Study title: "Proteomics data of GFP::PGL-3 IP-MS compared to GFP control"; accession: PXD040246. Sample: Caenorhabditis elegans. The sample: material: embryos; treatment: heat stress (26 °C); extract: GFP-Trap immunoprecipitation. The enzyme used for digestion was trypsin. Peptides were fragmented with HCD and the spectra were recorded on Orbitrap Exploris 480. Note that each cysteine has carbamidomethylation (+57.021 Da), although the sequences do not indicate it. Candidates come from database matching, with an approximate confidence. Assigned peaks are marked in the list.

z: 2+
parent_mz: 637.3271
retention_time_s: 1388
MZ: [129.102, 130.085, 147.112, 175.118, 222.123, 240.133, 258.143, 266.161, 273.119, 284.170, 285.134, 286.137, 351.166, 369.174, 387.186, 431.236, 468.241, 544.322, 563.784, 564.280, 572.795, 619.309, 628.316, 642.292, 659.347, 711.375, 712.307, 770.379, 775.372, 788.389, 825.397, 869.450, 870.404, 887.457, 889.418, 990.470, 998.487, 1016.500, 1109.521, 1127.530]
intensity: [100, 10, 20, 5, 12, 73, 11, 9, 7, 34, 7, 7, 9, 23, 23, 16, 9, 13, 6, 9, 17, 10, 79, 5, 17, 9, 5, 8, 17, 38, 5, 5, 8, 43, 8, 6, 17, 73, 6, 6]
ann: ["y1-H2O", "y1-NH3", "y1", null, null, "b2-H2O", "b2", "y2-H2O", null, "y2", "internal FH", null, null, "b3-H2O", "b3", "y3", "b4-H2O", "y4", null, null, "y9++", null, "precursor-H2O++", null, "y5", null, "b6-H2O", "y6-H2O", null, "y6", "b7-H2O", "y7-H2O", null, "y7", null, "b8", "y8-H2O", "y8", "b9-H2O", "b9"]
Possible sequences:
* EKEVEDIFHK (prob. 0.99)
Modifications: none
Precursor mass error: +3.6 ppm
Bond coverage: 9 of 9
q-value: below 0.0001
Organism: Caenorhabditis elegans
Precursor neutral mass: 1272.640 Da
Order not fixed by the main ion series: none